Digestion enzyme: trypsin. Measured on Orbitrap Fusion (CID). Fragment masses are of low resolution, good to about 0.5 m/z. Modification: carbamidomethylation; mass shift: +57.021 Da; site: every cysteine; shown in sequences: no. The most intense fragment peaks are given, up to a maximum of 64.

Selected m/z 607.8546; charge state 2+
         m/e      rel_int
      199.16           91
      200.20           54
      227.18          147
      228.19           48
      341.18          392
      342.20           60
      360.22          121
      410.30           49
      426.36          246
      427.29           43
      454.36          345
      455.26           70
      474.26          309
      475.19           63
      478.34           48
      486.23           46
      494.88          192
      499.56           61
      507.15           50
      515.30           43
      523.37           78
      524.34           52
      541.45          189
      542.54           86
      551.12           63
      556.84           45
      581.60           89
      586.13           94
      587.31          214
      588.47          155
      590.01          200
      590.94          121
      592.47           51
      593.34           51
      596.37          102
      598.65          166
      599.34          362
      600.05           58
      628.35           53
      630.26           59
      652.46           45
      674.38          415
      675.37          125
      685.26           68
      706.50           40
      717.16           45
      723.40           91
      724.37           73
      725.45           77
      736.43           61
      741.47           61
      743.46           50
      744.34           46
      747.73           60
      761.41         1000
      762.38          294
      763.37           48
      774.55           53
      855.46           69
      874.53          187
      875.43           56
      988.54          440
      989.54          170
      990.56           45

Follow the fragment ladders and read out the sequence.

Precursor record: m/z 607.8546 | charge 2+ | neutral mass 1213.695 Da.

y series (read from the C-terminus; start 19.018, water plus a proton):
y? 360.22: +341.20 = a gap that this step does not resolve
y? 474.26: +114.04 = N
y? 587.31: +113.05 = L/I
y? 674.38: +87.07 = S
y? 761.41: +87.03 = S
y? 874.53: +113.12 = L/I
y? 988.54: +114.01 = N
Final y -> MH+: 226.16 = possibly E + P, or L/I + L/I

In the b series, reading runs from the N-terminus and begins at a proton (1.007):
b2 227.18: +226.17 = possibly E + P, or L/I + L/I
b3 341.18: +114.00 = N
b4 454.36: +113.18 = L/I
b5 541.45: +87.09 = S
b6 628.35: +86.90 = S
b7 741.47: +113.12 = L/I
b8 855.46: +113.99 = N
Mass difference, last b ion to MH+ minus H2O: 341.23 = a gap that this step does not resolve

That gives (226.17 Da)NLSSLN(341.20 Da); these steps do not settle the rest. Read L as L or I.

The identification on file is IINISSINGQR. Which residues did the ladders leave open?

II accounts for the 226.17 gap (calc. 226.168).
GQR accounts for the 341.20 gap (calc. 341.181).
The peptide's calculated mass is 1213.678 Da.

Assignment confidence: secure, 99%
Annotated peaks: 360.22 (y3); 474.26 (y4); 587.31 (y5); 674.38 (y6); 761.41 (y7); 874.53 (y8); 988.54 (y9); 494.88 (y9++); 227.18 (b2); 341.18 (b3); 454.36 (b4); 541.45 (b5); 628.35 (b6); 741.47 (b7); 855.46 (b8); 743.46 (y7-H2O); 523.37 (b5-H2O); 723.40 (b7-H2O); 199.16 (a2); 426.36 (a4); 599.34 (prec-H2O++); 455.26 (b4 13C); 475.19 (y4 13C); 542.54 (b5 13C); 675.37 (y6 13C); 762.38 (y7 13C); 875.43 (y8 13C); 989.54 (y9 13C)